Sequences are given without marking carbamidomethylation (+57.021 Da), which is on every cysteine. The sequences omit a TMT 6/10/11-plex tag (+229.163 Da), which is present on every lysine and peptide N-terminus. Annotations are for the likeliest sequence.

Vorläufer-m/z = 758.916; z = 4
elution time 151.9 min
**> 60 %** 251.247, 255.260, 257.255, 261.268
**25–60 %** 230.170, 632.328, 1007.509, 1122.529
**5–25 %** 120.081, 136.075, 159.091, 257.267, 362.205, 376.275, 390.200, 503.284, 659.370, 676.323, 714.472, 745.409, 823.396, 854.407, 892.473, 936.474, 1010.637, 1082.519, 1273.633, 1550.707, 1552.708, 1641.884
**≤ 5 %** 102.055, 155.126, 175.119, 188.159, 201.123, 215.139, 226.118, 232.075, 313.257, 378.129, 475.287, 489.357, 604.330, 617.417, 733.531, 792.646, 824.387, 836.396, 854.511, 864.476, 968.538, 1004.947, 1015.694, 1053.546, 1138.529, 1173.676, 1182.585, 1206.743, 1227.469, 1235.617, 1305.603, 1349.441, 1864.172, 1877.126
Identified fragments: 230.170 cleaved tag; 1122.529 b7; 632.328 b3; 1007.509 b6; 745.409 b4; 120.081 imm(F); 390.200 b1; 376.275 y1; 136.075 imm(Y); 362.205 a1; 1010.637 y4; 503.284 b2; 892.473 b5; 1550.707 b11; 733.531 y2; 475.287 a2; 1235.617 b8; 378.129 internal FDD; 604.330 a3; 102.055 imm(E)
Putative peptide: CIELFDDIAEDKDNYKK (99%)
Modified residues: only the fixed ones; Calculated monoisotopic mass: 3031.6348 Da; Residues whose order the peaks leave open: A9-D11, K12-D13, N14-Y15
Probably mixed in: SAYDSTVEVMSYPQIK, 3+, precursor 759.40. Ions: 489.357 y2; 617.417 y3; 714.472 y4; 854.407 b6; 1082.519 b8

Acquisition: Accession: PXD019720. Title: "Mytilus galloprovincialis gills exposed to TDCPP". The origin of the sample is Mytilus galloprovincialis. The enzyme used for digestion was trypsin. These spectra were measured on LTQ Orbitrap Elite.